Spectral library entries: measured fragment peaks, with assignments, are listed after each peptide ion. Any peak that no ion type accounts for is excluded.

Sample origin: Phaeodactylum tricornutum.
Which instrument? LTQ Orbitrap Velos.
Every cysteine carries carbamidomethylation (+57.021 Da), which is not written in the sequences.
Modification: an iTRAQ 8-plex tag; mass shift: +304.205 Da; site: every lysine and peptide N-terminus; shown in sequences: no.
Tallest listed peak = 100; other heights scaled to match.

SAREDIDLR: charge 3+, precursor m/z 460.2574
102.054 3 immonium E
112.086 7 immonium R-17
158.092 8 y1-17
175.118 35 y1
271.175 6 y2-17
288.202 100 y2
305.211 2 tag ion
310.196 3 b3^2
392.242 4 b1
403.231 3 y3
432.227 30 b5^2
463.276 3 b2
488.771 4 b6^2
516.308 5 y4
537.284 3 b7-18^2
537.777 2 b7-17^2
546.283 73 b7^2
602.823 2 b8^2
631.342 4 y5
760.376 5 y6
846.417 3 b5-17
ID confidence: very strong, 99%

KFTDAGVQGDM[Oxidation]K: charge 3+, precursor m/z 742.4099
305.217 3 tag ion
449.732 4 y5^2
451.313 7 y1
493.310 3 b3^2
550.829 28 b4^2
586.348 5 b5^2
598.354 8 y2
614.859 9 b6^2
664.391 19 b7^2
706.400 6 y4-64
713.371 3 y3
721.082 100 prec-64^3
728.424 12 b8^2
728.924 13 b8^2 isotope
736.408 6 prec-18^3
736.736 9 prec-17^3
756.917 3 b9^2
770.402 9 y4
814.447 15 b10^2
898.463 5 y5
1061.594 3 y8-64
1100.661 5 b4
1125.587 8 y8
1327.791 5 b7
ID confidence: very strong, 99%

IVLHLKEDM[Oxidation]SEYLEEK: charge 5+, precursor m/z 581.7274
102.055 21 immonium E
110.071 9 immonium H
136.076 50 immonium Y
243.134 6 internal-LE
384.256 9 b4^2
418.293 8 b1
451.315 46 y1
517.361 6 b2
519.656 13 b8^3
519.991 16 b8^3 isotope
562.348 10 y2-18
568.668 21 b9^3
578.127 4 prec-18^5
597.680 14 b10^3
630.442 6 b3
640.693 100 b11^3
656.946 10 b6^2
691.389 14 y3-18
695.048 49 b12^3
709.402 31 y3
721.466 5 b7^2
778.983 9 b8^2
822.483 5 y4
960.533 6 b11^2
1042.062 4 b12^2
1042.571 7 b12^2 isotope
ID confidence: very strong, 99%

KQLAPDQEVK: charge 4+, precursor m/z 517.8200
101.071 7 immonium Q
102.054 5 immonium E
275.696 8 y2^2
305.215 10 tag ion
341.146 14 internal-PDQ
369.260 15 b1^2
433.287 17 b2^2
451.316 84 y1
470.188 11 internal-PDQE
489.828 25 b3^2
501.775 5 y6-17^2
510.288 8 y6^2
525.347 100 b4^2
550.383 26 y2
631.389 38 b6^2
679.426 5 y3
695.418 35 b7^2
759.939 44 b8^2
1049.681 8 b4
ID confidence: very strong, 99%

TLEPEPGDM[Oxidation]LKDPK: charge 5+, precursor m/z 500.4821
102.055 33 immonium E
199.108 32 internal-EP-28
209.093 4 internal-EP-18
215.139 5 internal-LE-28
227.103 31 internal-EP
243.134 6 internal-LE
270.109 16 internal-PGD
274.688 38 y2^2
305.215 8 tag ion
332.201 5 y3^2
406.256 35 b1
417.144 12 internal-PGDM[Oxidation]
451.315 29 y1
491.346 7 a2
496.204 8 internal-PEPGD
519.341 54 b2
542.309 37 y9^3
548.369 100 y2
604.893 5 y5^2
617.674 6 y11^3
620.392 5 a3
643.240 13 internal-PEPGDM[Oxidation]
648.385 63 b3
661.416 7 internal-LKD
663.395 14 y3
764.434 5 y8^2
780.961 8 y9-64^2
812.962 14 y9^2
874.482 10 b5
ID confidence: strong, 95%

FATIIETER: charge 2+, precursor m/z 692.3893
158.092 5 y1-17
175.118 47 y1
231.097 5 internal-ET
304.162 5 y2
305.215 7 tag ion
388.183 8 y3-17
405.208 28 y3
424.282 13 a1
452.277 45 b1
495.316 5 a2
517.224 5 y4-17
523.315 17 b2
534.248 10 y4
606.352 8 b3-18
624.359 16 b3
647.334 24 y5
683.387 16 prec-18^2
719.438 7 b4-18
737.445 34 b4
760.416 21 y6
843.442 5 y7-18
850.530 14 b5
861.466 39 y7
932.503 100 y8
979.570 14 b6
ID confidence: very strong, 99%